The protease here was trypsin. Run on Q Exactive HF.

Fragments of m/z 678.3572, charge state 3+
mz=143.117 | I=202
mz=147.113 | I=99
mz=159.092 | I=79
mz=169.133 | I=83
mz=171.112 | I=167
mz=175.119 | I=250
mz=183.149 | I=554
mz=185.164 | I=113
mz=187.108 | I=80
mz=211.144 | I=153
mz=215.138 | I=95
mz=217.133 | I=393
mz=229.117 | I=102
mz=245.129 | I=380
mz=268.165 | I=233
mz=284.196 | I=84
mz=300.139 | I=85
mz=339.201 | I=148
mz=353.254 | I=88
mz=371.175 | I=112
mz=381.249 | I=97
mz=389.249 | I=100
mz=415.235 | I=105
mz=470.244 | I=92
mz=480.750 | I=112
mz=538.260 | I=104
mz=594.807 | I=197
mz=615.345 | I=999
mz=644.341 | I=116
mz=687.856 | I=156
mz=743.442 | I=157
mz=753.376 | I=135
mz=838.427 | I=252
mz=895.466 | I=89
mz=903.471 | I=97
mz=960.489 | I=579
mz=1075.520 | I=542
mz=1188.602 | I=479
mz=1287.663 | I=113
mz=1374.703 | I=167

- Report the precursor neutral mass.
  2032.050 Da, from (m/z − 1.00728) × 3.

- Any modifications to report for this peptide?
  Yes, namely carbamidomethylation on C12.

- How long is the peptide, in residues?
  Peptide length = 18 residues.

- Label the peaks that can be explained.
  143.117 [IG-CO internal], 171.112 [IG internal], 175.119 [y1], 183.149 [PI-CO internal], 187.108 [SV internal], 211.144 [PI internal], 215.138 [TL internal], 217.133 [a2], 229.117 [ID internal], 245.129 [b2], 268.165 [PIG internal], 284.196 [IGL internal], 381.249 [PIGL internal], 389.249 [y3], 415.235 [b4], 480.750 [y8^2+], 538.260 [y9^2+], 594.807 [y10^2+], 615.345 [y5], 644.341 [y11^2+], 687.856 [y12^2+], 743.442 [y6], 753.376 [y13^2+], 838.427 [y15^2+], 903.471 [y7], 960.489 [y8], 1075.520 [y9], 1188.602 [y10], 1287.663 [y11], 1374.703 [y12]

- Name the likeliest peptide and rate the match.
  FPIGLMSVIDGC[+57.0215]KPETLR (confidence 0.99)